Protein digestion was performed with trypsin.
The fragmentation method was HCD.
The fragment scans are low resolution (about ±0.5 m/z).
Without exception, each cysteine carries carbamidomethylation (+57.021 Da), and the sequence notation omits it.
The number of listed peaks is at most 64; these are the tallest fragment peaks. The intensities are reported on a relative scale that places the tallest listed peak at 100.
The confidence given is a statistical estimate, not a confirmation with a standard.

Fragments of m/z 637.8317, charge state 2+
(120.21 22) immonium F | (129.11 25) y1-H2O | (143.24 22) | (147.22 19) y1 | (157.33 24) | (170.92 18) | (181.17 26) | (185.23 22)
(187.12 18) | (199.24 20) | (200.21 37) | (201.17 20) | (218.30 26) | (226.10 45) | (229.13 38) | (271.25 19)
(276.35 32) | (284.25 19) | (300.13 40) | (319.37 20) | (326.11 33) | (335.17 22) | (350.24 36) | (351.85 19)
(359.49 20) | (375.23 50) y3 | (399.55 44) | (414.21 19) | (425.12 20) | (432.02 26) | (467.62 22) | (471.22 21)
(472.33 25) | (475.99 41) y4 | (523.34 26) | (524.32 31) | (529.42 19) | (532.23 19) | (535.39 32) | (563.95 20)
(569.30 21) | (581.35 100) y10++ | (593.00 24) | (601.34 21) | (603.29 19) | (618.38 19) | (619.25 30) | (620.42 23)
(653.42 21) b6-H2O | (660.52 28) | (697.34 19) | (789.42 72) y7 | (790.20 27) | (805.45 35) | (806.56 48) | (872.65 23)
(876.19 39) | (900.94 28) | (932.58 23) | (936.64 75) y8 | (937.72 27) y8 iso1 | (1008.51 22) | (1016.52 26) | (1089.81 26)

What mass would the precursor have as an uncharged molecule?
1273.649 Da, obtained as 2 × (m/z − 1.00728).

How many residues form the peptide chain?
11 residues long.

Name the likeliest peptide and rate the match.
IPQFGQQTPMK
Est. probability: 0.99

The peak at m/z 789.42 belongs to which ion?
The peak at m/z 789.42 is the ion y7, which here means the last 7 residues (GQQTPMK), charge 1+.

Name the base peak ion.
m/z 581.35 is labelled y10++, which refers to the last 10 residues (PQFGQQTPMK), charge 2+.